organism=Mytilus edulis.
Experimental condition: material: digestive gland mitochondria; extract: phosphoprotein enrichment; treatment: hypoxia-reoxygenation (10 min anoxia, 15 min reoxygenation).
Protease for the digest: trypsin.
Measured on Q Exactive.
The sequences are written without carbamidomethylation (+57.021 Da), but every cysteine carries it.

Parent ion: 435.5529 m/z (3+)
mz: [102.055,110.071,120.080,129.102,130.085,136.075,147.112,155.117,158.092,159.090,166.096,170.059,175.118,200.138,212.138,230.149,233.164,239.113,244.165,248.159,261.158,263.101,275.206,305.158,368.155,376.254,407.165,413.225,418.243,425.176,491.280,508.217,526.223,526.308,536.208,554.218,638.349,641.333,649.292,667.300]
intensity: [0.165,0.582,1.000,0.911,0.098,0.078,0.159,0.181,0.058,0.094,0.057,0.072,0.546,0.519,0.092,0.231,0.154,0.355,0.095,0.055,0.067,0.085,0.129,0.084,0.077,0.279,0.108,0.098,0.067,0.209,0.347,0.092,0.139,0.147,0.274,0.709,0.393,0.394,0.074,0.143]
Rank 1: HTEGEIFDTKK 0.99
Molecular formula: C57H89N15O20
Calculated mass: 1303.6408 Da
Error: -3.0 ppm
Intensity explained: 72%
Bond coverage: 9 of 10
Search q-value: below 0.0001
Measured neutral mass: 1303.637 Da
Peak assignments: 102.055 is immonium E | 110.071 is immonium H | 120.080 is immonium F | 129.102 is y1-H2O | 130.085 is y1-NH3 | 147.112 is y1 | 212.138 is internal TK-H2O | 230.149 is internal TK | 233.164 is internal IF-CO | 239.113 is b2 | 261.158 is internal IF | 263.101 is internal FD | 275.206 is y2 | 368.155 is b3 | 376.254 is y3 | 407.165 is b4-H2O | 425.176 is b4 | 491.280 is y4 | 526.223 is a5 | 536.208 is b5-H2O | 554.218 is b5 | 638.349 is y5 | 649.292 is b6-H2O | 667.300 is b6